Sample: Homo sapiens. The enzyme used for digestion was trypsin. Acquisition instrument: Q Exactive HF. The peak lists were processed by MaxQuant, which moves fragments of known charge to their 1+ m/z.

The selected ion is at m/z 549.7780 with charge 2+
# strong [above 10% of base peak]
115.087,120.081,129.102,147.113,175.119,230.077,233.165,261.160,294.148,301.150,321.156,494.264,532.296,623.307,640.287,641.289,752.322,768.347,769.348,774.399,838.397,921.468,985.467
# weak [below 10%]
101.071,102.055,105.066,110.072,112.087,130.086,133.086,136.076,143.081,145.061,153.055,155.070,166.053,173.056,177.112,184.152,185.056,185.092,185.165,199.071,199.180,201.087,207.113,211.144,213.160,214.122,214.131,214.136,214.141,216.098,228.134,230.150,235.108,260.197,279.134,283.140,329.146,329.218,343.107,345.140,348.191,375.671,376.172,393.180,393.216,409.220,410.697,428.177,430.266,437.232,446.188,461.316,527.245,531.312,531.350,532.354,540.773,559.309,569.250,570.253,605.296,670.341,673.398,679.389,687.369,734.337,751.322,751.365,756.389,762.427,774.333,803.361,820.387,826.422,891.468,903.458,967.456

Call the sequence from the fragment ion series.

In neutral form, the 2+ precursor at m/z 549.7780 has a mass of 1097.541 Da.

The y-ion series, read from the C-terminus, with a start of 19.018 (water plus a proton):
y1 147.113: +128.095 = K
y2 294.148: +147.035 = M(+15.99)
y3 393.216: +99.068 = V
y4 494.264: +101.048 = T
y5 623.307: +129.043 = E
y6 751.365: +128.058 = Q
y7 838.397: +87.032 = S
y8 985.467: +147.070 = F
Spacing between the final y ion and MH+: 113.08 = L/I

Series: b; read from: N-terminus; start: a proton (1.007):
b2 261.160: +260.153 = a gap consistent with F + L/I
b3 348.191: +87.031 = S
b5 605.296: +257.105 = a gap consistent with A + W, or E + Q

The peptide LFSQETVM(ox)K is the match, with a theoretical mass of 1097.543 Da. Note that the steps do not separate L from I.

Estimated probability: 0.99
Assignments: y1+ at 147.113, y2+ at 294.148, y3+ at 393.216, y4+ at 494.264, y5+ at 623.307, y6+ at 751.365, y7+ at 838.397, y8+ at 985.467, b2+ at 261.160, b3+ at 348.191, b5+ at 605.296, y1-H2O+ at 129.102, y1-NH3+ at 130.086, y2-CH4SO+ at 230.150, y3-CH4SO+ at 329.218, y4-CH4SO+ at 430.266, y5-CH4SO+ at 559.309, y6-CH4SO+ at 687.369, y6-NH3+ at 734.337, y7-CH4SO+ at 774.399, y7-H2O+ at 820.387, y7-H2O++ at 410.697, y8-CH4SO+ at 921.468, y8-H2O+ at 967.456, a2+ at 233.165, precursor-H2O++ at 540.773, internal FS-CO at 207.113, internal SQ at 216.098, internal FS at 235.108, internal SQE at 345.140, internal SQET at 446.188, Imm-Q at 101.071, Imm-E at 102.055, Imm-F at 120.081